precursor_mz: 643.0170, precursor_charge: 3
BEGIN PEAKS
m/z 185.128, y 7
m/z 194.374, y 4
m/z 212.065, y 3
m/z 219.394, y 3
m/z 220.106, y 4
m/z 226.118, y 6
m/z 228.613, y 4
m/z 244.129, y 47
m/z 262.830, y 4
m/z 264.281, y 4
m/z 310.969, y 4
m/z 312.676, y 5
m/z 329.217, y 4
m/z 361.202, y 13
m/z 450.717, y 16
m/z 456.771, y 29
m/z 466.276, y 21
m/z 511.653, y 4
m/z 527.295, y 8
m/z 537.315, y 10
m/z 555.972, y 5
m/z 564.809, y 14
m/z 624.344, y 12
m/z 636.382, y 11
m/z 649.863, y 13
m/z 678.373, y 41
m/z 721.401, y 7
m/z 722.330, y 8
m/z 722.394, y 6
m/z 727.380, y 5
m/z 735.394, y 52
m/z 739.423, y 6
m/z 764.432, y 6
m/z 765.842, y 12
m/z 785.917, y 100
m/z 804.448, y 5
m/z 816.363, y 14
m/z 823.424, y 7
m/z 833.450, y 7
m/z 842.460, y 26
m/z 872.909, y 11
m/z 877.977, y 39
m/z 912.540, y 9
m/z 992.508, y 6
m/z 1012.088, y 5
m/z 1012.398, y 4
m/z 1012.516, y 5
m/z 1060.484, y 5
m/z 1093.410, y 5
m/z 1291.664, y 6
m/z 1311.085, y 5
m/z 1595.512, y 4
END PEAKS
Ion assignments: y16++ (785.917), y15++ (735.394), b3+ (244.129), y14++ (678.373), y18++ (877.977), y9++ (456.771), y17++ (842.460), y11++ (564.809), y13++ (649.863), y9+ (912.540), internal-AL (185.128), y17-H2O++ (833.450), y7-NH3+ (739.423), b3-H2O+ (226.118)
Rank 1: TAALTNGGITN[Deamidated]GVTGAVRPR
Certainty: 0.90
Other contenders: none
Mods: deamidation on N11
Monoisotopic mass: 1926.0283 Da
Mass error: +0.5 ppm
Matched intensity: 60%
Cleavages seen: 8 of 19
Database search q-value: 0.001
Source protein: Putative exocyst complex component sec10 protein (CTHT_0059750, G0SEU6)
Organism: Chaetomium thermophilum
Order not fixed by the main ion series: T1-A2, G8-I9, T10-N11, G12-R20

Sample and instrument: The sample originates from Thermochaetoides thermophila. Conditions of this sample: material: purified mitochondrial complex I. Digested with trypsin. Instrument: Orbitrap Fusion Lumos; fragmentation: HCD.